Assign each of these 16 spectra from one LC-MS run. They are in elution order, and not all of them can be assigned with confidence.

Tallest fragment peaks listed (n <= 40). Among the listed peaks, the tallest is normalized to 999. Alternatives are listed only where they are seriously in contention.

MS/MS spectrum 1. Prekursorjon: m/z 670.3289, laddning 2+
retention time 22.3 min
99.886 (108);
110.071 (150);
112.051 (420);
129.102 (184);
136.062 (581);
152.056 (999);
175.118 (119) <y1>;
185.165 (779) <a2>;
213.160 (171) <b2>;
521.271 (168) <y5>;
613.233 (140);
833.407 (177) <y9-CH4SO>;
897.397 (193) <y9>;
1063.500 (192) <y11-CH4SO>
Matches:
1) VITESAM[+15.9949]ATASSR (confidence 0.90)

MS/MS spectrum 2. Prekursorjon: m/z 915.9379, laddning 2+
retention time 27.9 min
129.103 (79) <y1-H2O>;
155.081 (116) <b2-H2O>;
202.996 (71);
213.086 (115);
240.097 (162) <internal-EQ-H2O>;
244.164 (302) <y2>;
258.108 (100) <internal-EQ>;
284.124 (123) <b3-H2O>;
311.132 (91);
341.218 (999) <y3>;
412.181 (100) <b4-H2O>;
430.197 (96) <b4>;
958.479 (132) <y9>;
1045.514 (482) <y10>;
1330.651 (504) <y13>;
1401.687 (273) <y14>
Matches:
1) ATEQAGDLSASTTEQPPK (confidence 0.90)

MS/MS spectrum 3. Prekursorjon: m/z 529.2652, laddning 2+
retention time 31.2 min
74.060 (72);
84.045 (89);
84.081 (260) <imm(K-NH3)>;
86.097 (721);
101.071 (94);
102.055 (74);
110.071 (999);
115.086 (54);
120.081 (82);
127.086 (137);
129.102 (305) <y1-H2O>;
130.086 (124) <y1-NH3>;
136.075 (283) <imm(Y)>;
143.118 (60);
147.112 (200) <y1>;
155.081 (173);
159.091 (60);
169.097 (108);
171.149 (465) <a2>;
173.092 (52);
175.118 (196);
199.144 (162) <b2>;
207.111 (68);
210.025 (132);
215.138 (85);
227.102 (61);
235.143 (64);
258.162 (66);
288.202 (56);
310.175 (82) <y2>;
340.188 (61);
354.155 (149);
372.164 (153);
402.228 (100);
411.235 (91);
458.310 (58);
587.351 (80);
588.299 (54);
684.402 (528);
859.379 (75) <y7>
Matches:
1) VVVYDGDYK (confidence 0.90)

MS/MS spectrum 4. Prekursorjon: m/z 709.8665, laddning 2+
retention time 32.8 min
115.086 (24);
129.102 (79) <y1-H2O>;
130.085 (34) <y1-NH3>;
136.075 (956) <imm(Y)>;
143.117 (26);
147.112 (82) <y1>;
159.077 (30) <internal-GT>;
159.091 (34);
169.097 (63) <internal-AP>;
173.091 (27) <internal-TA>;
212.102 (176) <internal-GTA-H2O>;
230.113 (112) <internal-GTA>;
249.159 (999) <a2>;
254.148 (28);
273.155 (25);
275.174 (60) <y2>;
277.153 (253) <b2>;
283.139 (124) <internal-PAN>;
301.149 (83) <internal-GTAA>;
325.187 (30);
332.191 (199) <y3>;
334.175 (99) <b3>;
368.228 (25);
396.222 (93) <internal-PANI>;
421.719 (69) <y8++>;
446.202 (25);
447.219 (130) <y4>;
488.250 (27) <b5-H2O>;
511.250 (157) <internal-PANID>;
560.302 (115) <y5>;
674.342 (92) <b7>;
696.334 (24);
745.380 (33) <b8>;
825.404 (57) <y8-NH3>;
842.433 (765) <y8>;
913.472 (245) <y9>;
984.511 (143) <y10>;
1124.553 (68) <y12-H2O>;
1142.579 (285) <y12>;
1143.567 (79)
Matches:
1) YIGTAAPANIDGQK (confidence 0.99)

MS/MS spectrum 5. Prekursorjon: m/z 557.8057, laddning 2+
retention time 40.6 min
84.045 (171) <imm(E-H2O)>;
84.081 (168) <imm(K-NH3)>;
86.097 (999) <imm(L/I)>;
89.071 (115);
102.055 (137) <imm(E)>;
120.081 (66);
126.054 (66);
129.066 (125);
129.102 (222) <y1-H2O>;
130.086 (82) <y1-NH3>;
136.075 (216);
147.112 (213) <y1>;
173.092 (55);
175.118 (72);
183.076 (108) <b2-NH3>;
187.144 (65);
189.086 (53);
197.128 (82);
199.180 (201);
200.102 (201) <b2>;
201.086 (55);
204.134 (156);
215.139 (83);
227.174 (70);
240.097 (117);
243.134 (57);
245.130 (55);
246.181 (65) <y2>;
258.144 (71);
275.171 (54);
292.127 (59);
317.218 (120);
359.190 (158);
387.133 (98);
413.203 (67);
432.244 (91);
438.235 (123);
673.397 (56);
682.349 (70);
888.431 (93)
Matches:
1) AQVNELVDVK (confidence 0.75)

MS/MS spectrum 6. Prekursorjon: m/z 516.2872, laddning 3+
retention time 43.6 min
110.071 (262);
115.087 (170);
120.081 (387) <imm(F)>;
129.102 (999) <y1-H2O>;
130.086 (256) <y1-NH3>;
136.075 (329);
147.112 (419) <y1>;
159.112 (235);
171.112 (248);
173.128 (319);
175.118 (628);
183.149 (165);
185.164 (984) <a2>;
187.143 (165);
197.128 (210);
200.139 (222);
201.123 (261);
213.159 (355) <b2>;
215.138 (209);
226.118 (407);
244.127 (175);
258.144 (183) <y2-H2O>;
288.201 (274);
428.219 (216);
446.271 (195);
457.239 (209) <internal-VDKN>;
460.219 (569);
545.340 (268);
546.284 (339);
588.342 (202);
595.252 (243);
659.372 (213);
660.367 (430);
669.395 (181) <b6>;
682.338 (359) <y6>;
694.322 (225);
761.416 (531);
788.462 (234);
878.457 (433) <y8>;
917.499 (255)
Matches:
1) VIVDKNPVATSFEK (confidence 0.90)

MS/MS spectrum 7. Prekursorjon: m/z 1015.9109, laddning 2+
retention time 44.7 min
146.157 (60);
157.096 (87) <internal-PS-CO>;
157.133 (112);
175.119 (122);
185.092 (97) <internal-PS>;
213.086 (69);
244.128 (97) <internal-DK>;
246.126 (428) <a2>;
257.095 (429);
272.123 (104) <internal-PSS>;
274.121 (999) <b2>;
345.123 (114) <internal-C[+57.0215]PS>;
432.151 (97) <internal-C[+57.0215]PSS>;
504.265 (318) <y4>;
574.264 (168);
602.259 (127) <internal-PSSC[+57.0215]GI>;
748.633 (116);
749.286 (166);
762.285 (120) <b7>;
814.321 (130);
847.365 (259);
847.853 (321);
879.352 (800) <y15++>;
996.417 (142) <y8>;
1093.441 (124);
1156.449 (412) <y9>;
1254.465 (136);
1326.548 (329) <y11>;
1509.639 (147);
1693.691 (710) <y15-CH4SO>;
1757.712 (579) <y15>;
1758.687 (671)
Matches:
1) IC[+57.0215]PSSC[+57.0215]GIC[+57.0215]TEM[+15.9949]DKDEL (confidence 0.90)

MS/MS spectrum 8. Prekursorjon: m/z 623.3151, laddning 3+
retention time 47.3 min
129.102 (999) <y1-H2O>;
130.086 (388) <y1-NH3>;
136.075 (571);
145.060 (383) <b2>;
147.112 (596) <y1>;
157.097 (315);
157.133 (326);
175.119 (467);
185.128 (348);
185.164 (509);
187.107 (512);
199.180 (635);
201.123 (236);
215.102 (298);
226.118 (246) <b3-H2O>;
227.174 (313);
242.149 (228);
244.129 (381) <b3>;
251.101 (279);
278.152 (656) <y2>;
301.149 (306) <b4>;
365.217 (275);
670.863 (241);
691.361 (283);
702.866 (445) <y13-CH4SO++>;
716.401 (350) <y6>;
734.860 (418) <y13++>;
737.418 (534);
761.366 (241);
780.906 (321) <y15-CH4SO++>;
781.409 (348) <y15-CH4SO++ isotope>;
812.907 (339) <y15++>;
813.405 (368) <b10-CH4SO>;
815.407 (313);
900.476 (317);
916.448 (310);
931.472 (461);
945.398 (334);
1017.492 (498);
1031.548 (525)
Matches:
1) SGVGVSSM[+15.9949]GVM[+15.9949]KPDLIMK (confidence 0.90)

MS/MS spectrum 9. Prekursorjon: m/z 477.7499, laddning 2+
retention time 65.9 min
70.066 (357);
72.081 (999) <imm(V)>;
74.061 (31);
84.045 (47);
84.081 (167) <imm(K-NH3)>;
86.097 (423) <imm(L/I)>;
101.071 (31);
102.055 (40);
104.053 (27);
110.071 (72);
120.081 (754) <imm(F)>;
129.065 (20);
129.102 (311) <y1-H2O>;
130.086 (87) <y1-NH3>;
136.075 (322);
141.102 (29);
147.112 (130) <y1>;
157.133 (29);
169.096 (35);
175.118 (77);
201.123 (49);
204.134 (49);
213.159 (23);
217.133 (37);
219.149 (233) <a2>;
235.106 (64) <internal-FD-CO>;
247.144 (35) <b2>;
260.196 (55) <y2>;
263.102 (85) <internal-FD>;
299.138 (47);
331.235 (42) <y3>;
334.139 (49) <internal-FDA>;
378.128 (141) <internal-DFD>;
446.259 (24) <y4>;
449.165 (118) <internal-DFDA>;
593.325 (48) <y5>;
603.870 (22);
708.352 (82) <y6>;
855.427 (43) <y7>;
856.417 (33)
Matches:
1) VFDFDAIK (confidence 0.99)

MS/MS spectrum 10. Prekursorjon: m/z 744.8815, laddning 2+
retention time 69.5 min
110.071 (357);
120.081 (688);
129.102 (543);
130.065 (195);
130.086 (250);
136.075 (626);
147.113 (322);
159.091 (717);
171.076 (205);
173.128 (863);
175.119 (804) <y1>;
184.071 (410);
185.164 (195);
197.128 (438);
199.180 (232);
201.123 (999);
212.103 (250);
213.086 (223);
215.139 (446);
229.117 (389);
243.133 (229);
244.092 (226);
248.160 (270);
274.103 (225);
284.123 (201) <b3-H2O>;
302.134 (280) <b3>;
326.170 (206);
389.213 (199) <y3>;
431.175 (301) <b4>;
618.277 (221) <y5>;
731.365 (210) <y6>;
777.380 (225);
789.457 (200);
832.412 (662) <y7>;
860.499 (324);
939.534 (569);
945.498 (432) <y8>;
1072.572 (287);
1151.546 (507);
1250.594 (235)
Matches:
1) SDVELITLNDVDR (confidence 0.99)

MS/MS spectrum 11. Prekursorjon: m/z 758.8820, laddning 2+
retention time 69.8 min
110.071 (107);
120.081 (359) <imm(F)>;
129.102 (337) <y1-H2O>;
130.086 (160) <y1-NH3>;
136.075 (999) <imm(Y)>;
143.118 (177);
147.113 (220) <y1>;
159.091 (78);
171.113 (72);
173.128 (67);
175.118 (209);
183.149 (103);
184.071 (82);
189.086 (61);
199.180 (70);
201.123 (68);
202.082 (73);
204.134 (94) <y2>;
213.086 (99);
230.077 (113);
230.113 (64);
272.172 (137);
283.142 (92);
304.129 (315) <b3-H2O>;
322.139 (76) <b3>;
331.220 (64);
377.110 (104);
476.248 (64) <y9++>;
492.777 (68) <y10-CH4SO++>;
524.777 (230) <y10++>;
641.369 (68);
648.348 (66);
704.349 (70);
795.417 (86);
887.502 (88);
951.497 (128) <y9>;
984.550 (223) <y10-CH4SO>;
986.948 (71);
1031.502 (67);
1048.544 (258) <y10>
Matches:
1) GTYFPPIAM[+15.9949]VGYGK (confidence 0.90)

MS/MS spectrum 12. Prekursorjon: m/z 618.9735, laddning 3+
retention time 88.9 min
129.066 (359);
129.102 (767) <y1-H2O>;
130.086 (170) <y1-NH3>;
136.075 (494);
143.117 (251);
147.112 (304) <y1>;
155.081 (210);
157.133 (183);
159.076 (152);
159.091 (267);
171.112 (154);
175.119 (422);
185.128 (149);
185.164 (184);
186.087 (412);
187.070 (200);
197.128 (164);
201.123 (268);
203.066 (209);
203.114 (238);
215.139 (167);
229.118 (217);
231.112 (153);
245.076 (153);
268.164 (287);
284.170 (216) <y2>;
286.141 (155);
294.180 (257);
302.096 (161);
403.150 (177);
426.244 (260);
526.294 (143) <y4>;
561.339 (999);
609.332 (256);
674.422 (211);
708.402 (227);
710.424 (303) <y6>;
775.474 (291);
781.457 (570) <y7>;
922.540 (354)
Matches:
1) GSDGELSDEAIAAILEHK (confidence 0.90)

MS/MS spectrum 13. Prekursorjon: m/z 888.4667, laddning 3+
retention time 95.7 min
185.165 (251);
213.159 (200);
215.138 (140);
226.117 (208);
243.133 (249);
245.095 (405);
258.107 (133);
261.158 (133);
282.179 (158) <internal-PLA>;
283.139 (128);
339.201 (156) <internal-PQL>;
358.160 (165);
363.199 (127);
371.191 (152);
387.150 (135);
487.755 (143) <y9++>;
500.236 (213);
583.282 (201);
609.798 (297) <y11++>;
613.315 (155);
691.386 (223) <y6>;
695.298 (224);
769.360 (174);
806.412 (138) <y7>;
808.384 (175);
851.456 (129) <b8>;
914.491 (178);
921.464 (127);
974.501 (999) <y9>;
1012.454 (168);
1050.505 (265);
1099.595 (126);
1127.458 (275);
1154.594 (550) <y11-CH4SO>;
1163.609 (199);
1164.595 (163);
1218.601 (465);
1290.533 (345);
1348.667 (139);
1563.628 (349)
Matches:
1) LSNPTPQLPLAALEPM[+15.9949]PADQAAFVR (confidence 0.60)

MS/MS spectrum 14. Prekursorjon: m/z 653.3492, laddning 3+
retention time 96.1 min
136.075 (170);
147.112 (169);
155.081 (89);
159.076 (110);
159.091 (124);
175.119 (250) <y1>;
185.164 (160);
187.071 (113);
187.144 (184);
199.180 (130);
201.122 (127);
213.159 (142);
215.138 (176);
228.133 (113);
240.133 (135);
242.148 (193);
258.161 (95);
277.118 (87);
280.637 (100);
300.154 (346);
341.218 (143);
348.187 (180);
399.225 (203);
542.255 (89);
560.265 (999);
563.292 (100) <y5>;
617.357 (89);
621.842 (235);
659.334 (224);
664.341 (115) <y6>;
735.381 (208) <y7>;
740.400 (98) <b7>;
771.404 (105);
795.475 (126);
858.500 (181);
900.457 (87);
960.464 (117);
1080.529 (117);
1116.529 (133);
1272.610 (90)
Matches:
1) SKPQDAIIEQIATGSMLR (confidence 0.90)

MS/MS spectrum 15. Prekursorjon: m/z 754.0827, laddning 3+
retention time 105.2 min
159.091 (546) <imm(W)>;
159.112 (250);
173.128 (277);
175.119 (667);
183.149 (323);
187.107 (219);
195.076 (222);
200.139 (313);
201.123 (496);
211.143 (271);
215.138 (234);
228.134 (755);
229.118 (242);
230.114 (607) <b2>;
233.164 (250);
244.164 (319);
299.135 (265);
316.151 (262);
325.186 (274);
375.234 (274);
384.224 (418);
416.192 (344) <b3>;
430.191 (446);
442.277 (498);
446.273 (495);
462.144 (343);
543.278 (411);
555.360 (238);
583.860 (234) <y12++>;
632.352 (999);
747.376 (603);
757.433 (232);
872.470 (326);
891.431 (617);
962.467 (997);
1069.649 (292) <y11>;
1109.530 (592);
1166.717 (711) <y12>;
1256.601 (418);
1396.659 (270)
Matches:
1) TQWLYETTAPGSGLPLLATLK (confidence 0.60)

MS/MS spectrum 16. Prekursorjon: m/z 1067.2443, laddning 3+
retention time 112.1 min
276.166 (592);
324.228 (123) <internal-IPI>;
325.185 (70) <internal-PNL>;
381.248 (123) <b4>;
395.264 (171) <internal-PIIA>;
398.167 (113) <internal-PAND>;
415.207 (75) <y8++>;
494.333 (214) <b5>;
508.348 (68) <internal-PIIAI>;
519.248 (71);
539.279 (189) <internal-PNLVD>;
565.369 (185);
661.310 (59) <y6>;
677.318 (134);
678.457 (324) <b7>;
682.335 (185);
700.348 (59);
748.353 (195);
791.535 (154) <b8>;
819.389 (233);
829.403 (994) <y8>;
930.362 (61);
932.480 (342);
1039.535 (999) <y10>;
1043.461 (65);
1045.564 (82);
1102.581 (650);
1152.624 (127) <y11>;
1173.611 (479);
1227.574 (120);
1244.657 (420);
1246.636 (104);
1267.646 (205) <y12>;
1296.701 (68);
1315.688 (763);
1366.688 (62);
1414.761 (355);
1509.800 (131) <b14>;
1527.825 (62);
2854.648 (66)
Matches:
1) LGIPIIAILDTNC[+57.0215]DPNLVDIPIPANDDAVK (confidence 0.90)

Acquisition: Species: Phaeocystis antarctica. Tryptic digests of culture proteins; trap and C18 reverse-phase nano-LC (140 min gradient) on a Q Exactive Orbitrap, data-dependent top-10 MS2, label-free. The protease here was trypsin. MS instrument: Q Exactive.